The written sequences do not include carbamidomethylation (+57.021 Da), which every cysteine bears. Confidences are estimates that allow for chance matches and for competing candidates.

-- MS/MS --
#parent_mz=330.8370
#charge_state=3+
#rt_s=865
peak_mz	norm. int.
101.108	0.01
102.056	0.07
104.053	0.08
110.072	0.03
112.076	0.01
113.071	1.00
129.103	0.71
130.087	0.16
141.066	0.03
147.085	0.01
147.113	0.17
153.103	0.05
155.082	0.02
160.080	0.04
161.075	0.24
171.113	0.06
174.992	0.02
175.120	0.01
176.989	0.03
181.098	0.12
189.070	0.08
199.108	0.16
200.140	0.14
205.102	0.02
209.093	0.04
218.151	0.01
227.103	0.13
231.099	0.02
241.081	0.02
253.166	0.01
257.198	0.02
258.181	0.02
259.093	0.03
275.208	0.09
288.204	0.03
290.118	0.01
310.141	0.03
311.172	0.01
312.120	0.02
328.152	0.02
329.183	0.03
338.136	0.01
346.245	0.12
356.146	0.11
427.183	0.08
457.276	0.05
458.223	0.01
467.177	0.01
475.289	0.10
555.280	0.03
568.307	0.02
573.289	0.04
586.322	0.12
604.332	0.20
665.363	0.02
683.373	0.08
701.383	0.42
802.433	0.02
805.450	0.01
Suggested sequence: GMTPEEAKK
Match confidence: 0.99
Modifications: none | Calculated monoisotopic mass: 989.4852 Da | Bond coverage: 7 of 8 | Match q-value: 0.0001 | Protein match: Phosphate acetyltransferase (HMPREF9195_00377, A0AA87NUD3) | Protein positions: 93-101 | Observed mass: 989.489 Da
Peak annotations:
* 101.11 = K immonium
* 102.06 = E immonium
* 104.05 = M immonium
* 129.10 = y1-H2O
* 130.09 = y1-NH3
* 147.11 = y1
* 161.08 = a2
* 189.07 = b2
* 257.20 = y2-H2O
* 258.18 = y2-NH3
* 275.21 = y2
* 290.12 = b3
* 310.14 = internal TPE-H2O
* 311.17 = internal EAK-H2O
* 328.15 = internal TPE
* 329.18 = internal EAK
* 338.14 = internal PEE-H2O
* 346.25 = y3
* 356.15 = internal PEE
* 427.18 = internal PEEA
* 457.28 = y4-H2O
* 458.22 = internal EEAK
* 475.29 = y4
* 555.28 = internal PEEAK
* 586.32 = y5-H2O
* 604.33 = y5
* 683.37 = y6-H2O
* 701.38 = y6
* 802.43 = y7

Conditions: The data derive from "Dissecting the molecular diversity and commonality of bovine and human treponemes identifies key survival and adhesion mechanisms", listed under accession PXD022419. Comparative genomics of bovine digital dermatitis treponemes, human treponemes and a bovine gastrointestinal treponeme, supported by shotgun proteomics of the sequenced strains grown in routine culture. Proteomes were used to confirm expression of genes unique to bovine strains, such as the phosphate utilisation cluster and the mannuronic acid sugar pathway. The sample: material: cell pellet. The peptides come from proteins digested with trypsin. The mass spectrometer used for acquisition was Q Exactive.